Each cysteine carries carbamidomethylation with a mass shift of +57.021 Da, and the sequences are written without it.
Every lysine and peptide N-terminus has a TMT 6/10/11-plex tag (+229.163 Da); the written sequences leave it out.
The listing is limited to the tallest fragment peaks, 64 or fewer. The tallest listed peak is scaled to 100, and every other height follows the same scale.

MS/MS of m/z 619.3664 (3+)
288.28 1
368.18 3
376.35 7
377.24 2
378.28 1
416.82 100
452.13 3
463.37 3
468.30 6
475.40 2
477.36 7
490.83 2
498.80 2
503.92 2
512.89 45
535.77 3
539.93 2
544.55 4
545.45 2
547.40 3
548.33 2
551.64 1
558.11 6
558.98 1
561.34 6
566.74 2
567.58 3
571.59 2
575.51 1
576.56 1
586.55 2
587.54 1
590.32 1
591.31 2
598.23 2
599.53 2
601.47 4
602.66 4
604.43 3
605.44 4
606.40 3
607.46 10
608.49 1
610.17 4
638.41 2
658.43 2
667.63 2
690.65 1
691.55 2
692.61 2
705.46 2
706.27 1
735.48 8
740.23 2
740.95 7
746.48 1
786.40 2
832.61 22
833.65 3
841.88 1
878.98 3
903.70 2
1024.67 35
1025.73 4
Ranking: {"WHLSSLAPPYVK": "secure"}
Modified residues: only the fixed ones
Elemental formula: C84[13C]8H140N18[15N]2O20
Calculated mass: 1855.0762 Da
Matched intensity: 66%
Cleavages seen: 6 of 11
Protein match: Centrosomal protein of 192 kDa (CEP192, Q8TEP8)
Species: Homo sapiens
Residues whose order the peaks leave open: W1-L6
Fragment matches: {"416.82": "y5^2", "512.89": "b7^2", "1024.67": "b7", "832.61": "y5", "376.35": "y1", "477.36": "b6^2", "740.95": "b11^2", "561.34": "b8^2", "610.17": "b9^2", "1025.73": "b7 iso1", "833.65": "y5 iso1", "691.55": "b10^2", "475.40": "y2"}

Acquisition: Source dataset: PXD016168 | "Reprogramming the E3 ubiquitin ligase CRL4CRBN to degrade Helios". Derived from Homo sapiens. Sample conditions: run type: fraction series; strain: Jurkat; material: cells; health: T-cell acute lymphoblastic leukemia cell line; time: 4 hours; tmt channels: vehicle (DMSO) x3, ALV1 1 µM, ALV2 1 µM; fraction: 16. The proteins were cleaved with trypsin. Measured on Orbitrap Fusion Lumos (CID). Low-resolution MS/MS; allow 0.5 m/z on fragment masses.